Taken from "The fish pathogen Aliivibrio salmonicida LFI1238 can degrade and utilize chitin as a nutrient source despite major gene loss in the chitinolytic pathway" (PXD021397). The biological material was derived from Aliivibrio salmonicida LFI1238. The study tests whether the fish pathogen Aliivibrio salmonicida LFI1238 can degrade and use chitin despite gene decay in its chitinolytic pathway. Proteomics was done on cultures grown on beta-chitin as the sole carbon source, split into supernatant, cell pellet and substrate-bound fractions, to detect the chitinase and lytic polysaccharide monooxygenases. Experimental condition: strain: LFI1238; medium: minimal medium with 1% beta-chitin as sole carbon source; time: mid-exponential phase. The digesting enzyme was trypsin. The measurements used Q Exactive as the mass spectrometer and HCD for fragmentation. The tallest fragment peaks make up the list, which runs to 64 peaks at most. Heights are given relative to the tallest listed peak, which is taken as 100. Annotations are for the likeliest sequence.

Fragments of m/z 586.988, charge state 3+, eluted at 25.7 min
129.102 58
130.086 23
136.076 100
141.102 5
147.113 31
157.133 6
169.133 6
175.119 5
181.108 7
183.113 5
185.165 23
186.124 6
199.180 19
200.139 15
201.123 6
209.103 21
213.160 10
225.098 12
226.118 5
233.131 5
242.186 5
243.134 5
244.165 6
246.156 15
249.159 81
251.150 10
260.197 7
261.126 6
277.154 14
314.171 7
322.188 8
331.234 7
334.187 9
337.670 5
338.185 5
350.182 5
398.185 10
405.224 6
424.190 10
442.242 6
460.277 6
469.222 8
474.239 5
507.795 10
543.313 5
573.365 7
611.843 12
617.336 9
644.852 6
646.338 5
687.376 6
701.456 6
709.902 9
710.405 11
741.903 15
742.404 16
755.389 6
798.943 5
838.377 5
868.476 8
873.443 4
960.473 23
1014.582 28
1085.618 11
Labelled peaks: 129.10 [y1-H2O], 130.09 [y1-NH3], 136.08 [immonium Y], 147.11 [y1], 181.11 [int. HA-CO], 209.10 [int. HA], 233.13 [int. IM[Oxidation]-CO], 242.19 [y2-H2O], 243.13 [int. LE], 249.16 [a2], 251.15 [int. LH], 260.20 [y2], 261.13 [int. IM[Oxidation]], 277.15 [b2], 314.17 [int. LEA], 322.19 [int. LHA], 331.23 [y3], 337.67 [b5++], 398.19 [int. M[Oxidation]LH], 424.19 [b3], 460.28 [y4], 469.22 [int. M[Oxidation]LHA], 507.80 [y9++], 543.31 [y10++], 573.37 [y5], 611.84 [y11++], 701.46 [y6], 709.90 [y13-CH4SO++], 710.41 [y13-CH4SO++ iso1], 741.90 [y13++], 742.40 [y13++ iso1], 1014.58 [y9], 1085.62 [y10]
Shortlist: {"YIM[Oxidation]LHAPTDKLEAIK": 0.99}
Molecular formula: C80H131N19O23S
Theoretical neutral mass: 1757.9386 Da
Intensity explained: 69%
Bonds covered: 11 of 14
Organism: Aliivibrio salmonicida
Precursor neutral mass: 1757.942 Da
Stretches of unproven order: Y1-I2, P7-D9